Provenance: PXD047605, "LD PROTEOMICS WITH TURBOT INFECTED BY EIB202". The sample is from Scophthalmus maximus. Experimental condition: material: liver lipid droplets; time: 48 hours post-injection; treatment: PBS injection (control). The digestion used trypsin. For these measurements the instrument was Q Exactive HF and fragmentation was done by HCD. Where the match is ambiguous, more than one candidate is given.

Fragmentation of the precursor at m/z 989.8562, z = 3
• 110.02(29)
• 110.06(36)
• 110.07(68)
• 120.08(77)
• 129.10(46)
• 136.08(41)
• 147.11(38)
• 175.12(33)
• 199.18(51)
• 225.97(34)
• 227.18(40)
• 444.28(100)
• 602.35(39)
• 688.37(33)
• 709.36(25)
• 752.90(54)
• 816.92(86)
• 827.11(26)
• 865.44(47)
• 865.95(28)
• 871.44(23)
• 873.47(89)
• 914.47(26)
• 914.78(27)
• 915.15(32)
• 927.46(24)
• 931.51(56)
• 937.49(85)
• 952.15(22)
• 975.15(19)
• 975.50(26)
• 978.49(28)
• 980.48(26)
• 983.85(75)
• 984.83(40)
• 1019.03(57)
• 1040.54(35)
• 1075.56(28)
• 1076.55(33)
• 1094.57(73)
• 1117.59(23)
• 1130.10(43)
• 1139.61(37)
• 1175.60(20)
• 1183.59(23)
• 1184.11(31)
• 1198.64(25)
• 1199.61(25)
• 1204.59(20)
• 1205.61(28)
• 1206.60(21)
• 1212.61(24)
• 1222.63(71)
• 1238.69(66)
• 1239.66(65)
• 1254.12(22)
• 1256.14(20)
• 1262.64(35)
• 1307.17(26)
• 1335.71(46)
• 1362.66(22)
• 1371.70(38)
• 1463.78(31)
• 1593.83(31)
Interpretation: ILETDHFALVVHEQIQYLTDGTPSLK (confidence 99%)
Mods: none | Formula: C135H211N33O42 | Theoretical neutral mass: 2966.5389 Da | Precursor mass error: +2.6 ppm | Backbone bonds with an ion: 20 of 25 | Source protein: Cystathionine beta-synthase (cbsa, A0A2U9AWE5) | Protein's organism: Scophthalmus maximus | Measured neutral mass: 2966.547 Da
Matched peaks: [(110.07, "H immonium"), (120.08, "F immonium"), (129.10, "y_1-H2O"), (136.08, "Y immonium"), (147.11, "y_1"), (199.18, "a_2"), (227.18, "b_2"), (444.28, "y_4"), (602.35, "y_6"), (688.37, "b_12 2+"), (709.36, "b_6"), (752.90, "b_13 2+"), (816.92, "b_14 2+"), (865.44, "y_15 2+"), (871.44, "y_23 3+"), (873.47, "b_15 2+"), (914.47, "y_9-NH3"), (927.46, "b_8"), (931.51, "y_9"), (937.49, "b_16 2+"), (952.15, "y_25 3+"), (983.85, "precursor-H2O 3+"), (1019.03, "b_17 2+"), (1040.54, "b_9"), (1075.56, "b_18 2+"), (1076.55, "y_10-H2O"), (1094.57, "y_10"), (1117.59, "b_19-NH3 2+"), (1130.10, "y_20 2+"), (1139.61, "b_10"), (1183.59, "b_20 2+"), (1198.64, "y_21 2+"), (1205.61, "y_11-NH3"), (1222.63, "y_11"), (1238.69, "b_11"), (1254.12, "b_22-NH3 2+"), (1256.14, "y_22 2+"), (1262.64, "b_22 2+"), (1335.71, "y_12"), (1362.66, "y_24-NH3 2+"), (1463.78, "y_13")]